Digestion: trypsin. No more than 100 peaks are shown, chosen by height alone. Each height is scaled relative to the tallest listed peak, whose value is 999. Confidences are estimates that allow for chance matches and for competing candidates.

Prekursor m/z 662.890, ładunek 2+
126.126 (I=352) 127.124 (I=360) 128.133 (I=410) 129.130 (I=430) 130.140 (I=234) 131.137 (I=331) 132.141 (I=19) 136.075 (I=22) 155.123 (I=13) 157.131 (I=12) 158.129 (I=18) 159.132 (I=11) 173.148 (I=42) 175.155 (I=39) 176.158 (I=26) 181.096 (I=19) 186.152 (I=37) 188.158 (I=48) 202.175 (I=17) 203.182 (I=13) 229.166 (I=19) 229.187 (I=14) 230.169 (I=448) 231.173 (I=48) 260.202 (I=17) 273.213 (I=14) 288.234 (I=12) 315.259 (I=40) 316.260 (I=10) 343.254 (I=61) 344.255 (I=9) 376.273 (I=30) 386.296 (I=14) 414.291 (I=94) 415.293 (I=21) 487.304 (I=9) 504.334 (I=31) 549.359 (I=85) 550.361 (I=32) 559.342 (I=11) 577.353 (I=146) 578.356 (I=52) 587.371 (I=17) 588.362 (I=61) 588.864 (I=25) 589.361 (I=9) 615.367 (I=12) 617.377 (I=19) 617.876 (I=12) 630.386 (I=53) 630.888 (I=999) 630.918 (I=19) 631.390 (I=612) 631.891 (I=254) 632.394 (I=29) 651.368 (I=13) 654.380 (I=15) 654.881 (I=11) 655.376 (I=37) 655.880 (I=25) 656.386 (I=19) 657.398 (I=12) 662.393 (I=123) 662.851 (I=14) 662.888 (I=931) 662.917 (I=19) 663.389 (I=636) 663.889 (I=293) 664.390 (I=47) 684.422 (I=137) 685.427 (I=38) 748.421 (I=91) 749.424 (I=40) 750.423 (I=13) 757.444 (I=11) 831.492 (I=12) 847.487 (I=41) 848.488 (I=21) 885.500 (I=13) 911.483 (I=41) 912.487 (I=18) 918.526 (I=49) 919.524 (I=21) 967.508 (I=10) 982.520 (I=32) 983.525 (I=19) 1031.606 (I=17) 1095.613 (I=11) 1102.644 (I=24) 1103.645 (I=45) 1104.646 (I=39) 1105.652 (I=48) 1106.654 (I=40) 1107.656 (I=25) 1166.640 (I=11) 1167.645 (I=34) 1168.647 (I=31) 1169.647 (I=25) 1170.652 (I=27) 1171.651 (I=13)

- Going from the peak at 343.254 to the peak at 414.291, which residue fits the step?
  Gap of 71.037 observed, consistent with residue mass 71.037 for alanine (A).

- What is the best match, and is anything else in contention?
  [+229.1629]-LAYPM[+15.9949]QK[+229.1629]
P(correct): 0.99

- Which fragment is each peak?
  y1 376.273
y2 504.334
y3 651.368
y4 748.421
y5 911.483
y6 982.520
b1 343.254
b2 414.291
b3 577.353
y2-NH3 487.304
y3-CH4SO 587.371
y4-CH4SO 684.422
y5-CH4SO 847.487
y6-CH4SO 918.526
b3-H2O 559.342
b5-CH4SO 757.444
b6-CH4SO 885.500
a1 315.259
a2 386.296
a3 549.359
precursor-CH4SO 2+ 630.888
precursor-NH3 2+ 654.380
precursor 2+ 662.888
Imm-Y 136.075
cleaved tag 230.169
reporter 126.126
reporter 127.124
reporter 128.133
reporter 129.130
reporter 130.140
reporter 131.137
reporter M+1 132.141
cleaved tag M+1 231.173
a1 M+1 316.260
b1 M+1 344.255
b2 M+1 415.293
a3 M+1 550.361
b3 M+1 578.356
precursor-CH4SO 2+ M+1 631.390
precursor-CH4SO 2+ M+2 631.891
precursor-CH4SO 2+ M+3 632.394
precursor-NH3 2+ M+1 654.881
precursor 2+ M+1 663.389
precursor 2+ M+2 663.889
precursor 2+ M+3 664.390
y4-CH4SO M+1 685.427
y4 M+1 749.424
y4 M+2 750.423
y5-CH4SO M+1 848.488
y5 M+1 912.487
y6-CH4SO M+1 919.524
y6 M+1 983.525

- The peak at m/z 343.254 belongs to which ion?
  You are looking at b1 at m/z 343.254, which corresponds to the first residue (L), charge 1+.

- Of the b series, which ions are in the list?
  b1, b2 and b3.

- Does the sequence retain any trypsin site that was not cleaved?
  No site was missed.

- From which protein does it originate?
  Plastid ribosomal protein S6 (HaLaN_21433, A0A699ZYF2, Haematococcus lacustris), residues 42 to 48.